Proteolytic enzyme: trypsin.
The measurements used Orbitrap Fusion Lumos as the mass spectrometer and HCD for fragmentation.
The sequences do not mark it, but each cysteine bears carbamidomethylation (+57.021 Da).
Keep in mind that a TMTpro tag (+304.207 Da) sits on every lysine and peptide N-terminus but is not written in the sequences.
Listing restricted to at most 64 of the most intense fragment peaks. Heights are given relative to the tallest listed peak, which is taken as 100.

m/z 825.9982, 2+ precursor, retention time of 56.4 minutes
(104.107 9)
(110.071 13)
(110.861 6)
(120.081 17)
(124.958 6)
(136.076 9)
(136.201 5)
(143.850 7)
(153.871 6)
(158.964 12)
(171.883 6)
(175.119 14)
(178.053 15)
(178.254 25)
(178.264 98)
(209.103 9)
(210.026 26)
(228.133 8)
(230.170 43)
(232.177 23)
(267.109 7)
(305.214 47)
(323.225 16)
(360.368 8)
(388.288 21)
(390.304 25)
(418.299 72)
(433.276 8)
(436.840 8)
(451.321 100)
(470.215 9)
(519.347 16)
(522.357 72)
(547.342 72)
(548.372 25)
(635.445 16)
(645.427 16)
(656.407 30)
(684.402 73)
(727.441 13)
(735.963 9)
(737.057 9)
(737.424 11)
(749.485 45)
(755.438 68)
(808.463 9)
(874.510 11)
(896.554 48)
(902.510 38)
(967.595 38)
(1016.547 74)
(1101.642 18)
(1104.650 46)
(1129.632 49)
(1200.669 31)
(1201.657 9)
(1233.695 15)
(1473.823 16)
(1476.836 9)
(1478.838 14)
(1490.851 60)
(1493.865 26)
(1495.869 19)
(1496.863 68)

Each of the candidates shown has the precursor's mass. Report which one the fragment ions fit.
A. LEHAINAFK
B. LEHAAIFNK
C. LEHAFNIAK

Option C.

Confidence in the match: near certain
Interpreted peaks:
451.321	y1
1016.547	b6
684.402	b3
522.357	y2
418.299	b1
547.342	b2
755.438	b4
1129.632	b7
896.554	y5
305.214	cleaved tag
1104.650	y7
749.485	y4
967.595	y6
902.510	b5
1200.669	b8
656.407	a3
390.304	a1
1101.642	a7
120.081	immonium F
635.445	y3
519.347	a2
1233.695	y8
727.441	a4
110.071	immonium H
874.510	a5
737.424	b4-H2O
209.103	internal HA
470.215	internal HAFN
228.133	internal NI
267.109	internal EH